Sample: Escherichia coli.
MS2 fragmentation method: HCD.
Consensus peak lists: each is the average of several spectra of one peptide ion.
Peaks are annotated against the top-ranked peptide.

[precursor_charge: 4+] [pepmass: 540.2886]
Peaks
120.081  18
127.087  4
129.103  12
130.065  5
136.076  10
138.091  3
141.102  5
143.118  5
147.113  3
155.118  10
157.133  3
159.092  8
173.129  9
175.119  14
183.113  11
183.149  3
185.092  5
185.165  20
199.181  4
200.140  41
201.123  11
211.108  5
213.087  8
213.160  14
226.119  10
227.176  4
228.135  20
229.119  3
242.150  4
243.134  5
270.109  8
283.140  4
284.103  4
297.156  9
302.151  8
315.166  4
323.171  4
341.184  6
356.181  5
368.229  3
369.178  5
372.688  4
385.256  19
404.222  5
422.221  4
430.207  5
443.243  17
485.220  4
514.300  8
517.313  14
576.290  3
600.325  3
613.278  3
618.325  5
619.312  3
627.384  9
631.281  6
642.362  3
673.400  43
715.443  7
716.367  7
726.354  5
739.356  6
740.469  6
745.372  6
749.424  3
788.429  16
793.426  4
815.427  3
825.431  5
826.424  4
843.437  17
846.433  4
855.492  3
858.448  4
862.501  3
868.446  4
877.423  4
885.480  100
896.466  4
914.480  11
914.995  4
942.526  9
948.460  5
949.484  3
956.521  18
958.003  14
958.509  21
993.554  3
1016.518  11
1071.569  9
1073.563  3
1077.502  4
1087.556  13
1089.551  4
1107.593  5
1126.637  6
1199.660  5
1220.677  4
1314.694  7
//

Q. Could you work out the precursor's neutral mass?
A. 2157.125 Da, calculated as (m/z − 1.00728) × 4.

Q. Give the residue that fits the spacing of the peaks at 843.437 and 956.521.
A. They sit 113.084 apart, and that matches leucine or isoleucine (L/I) (residue mass 113.084).

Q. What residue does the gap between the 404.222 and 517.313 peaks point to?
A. The gap amounts to 113.091; the matching residue is leucine or isoleucine (L/I) at residue mass 113.084.

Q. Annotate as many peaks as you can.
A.
y1 +R 175.119
y3 +QT 404.222
y4 +L 517.313
y6 +GV 673.400
y7 +D 788.429
y8 +P 885.480
y8++ 443.243
b2 +VL 213.160
b6 642.362
b9 +GSG 843.437
b10 +L 956.521
b12 +VA 1126.637
y8-NH3 868.446
b9-H2O 825.431
a2 185.165
internal-PDG 270.109
internal-PQG 283.140
internal-GSGL 315.166
internal-PDGV 369.178
internal-PQGF 430.207
immonium F 120.081
b9-H2O iso1 826.424

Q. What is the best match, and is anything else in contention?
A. VLPQGFGSGLVAM[Oxidation]PDGVLQTR [very high]

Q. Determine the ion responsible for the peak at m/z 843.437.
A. The peak at m/z 843.437 comes from b9, that is, the first 9 residues (VLPQGFGSG), charge 1+.

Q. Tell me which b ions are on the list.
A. b2, b6, b9, b10 and b12.